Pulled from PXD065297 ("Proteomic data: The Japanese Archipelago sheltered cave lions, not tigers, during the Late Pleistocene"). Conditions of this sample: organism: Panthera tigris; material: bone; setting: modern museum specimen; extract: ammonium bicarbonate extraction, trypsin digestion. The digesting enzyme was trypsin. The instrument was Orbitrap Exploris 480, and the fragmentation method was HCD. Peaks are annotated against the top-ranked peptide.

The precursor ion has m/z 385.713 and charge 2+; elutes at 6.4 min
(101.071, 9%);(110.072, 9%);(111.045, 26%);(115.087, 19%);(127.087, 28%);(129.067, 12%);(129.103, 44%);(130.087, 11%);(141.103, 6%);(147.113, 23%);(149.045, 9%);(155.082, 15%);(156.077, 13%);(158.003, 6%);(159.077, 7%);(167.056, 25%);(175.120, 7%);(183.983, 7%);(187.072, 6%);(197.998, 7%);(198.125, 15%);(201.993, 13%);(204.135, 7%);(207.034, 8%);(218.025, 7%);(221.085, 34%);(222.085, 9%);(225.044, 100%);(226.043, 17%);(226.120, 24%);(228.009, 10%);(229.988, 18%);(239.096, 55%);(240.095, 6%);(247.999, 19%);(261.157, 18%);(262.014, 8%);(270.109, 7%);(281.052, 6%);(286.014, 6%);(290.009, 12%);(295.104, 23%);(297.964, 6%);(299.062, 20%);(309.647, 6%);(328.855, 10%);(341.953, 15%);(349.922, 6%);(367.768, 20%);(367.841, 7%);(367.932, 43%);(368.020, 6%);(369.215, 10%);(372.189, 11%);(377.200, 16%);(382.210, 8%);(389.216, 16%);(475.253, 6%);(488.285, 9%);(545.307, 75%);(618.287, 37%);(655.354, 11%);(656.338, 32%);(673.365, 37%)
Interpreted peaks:
| m/z | ion |
|---|---|
| 147.113 | y1 +K |
| 204.135 | y2 +G |
| 261.157 | y3 +G |
| 389.216 | y4 +Q |
| 488.285 | y5 +V |
| 545.307 | y6 +G |
| 673.365 | y7 +Q |
| 226.120 | b2 +PQ |
| 382.210 | b4 +GV |
| 129.103 | y1-H2O |
| 130.087 | y1-NH3 |
| 372.189 | y4-NH3 |
| 656.338 | y7-NH3 |
| 198.125 | a2 |
| 377.200 | prec-NH3++ |
| 101.071 | immonium Q |
What it could be:
1) PQGVQGGK (prob. 99%)
Mods: none
Formula: C32H55N11O11
Share of listed intensity explained: 32%
Bonds covered: 7 of 7
Peptide ends: one end was not made by the enzyme
Residues the ladder does not order: none